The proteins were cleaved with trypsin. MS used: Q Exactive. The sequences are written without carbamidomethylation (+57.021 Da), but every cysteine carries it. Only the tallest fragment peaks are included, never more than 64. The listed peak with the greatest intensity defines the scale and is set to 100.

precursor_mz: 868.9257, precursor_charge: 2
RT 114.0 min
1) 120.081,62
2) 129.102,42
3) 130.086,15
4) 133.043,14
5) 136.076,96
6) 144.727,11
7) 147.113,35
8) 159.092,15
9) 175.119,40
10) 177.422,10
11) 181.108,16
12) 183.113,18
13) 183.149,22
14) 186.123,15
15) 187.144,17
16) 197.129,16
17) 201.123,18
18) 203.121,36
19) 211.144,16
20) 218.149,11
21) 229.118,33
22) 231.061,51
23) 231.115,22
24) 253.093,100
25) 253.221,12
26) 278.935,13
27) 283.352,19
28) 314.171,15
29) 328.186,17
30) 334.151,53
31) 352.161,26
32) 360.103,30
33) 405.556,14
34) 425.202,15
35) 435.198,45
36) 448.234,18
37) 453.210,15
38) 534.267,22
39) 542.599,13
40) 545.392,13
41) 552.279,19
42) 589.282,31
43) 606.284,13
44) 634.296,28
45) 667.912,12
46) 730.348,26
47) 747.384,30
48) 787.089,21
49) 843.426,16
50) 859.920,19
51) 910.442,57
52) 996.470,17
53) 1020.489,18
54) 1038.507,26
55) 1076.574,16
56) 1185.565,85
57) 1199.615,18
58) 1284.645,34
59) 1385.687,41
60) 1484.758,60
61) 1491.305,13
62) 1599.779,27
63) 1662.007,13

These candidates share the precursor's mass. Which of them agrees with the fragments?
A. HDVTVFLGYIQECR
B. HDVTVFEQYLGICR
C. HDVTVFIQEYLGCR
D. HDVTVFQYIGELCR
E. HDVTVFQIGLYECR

D, that is, HDVTVFQYIGELCR. The b and y ion matches total 11 for A, 12 for B, 11 for C, 15 for D and 12 for E.

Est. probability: 99%
Peak annotations:
y1: 175.119
y3: 448.234
y5: 634.296
y6: 747.384
y7: 910.442
y8: 1038.507
y9: 1185.565
y10: 1284.645
y11: 1385.687
y12: 1484.758
y13: 1599.779
b2: 253.093
b3: 352.161
b4: 453.210
b5: 552.279
y6-17: 730.348
y8-18: 1020.489
b3-18: 334.151
b4-18: 435.198
b5-18: 534.267
precursor-18(2+): 859.920
internal VT-18: 183.113
internal VT: 201.123
F immonium: 120.081
C(cam) immonium: 133.043
Y immonium: 136.076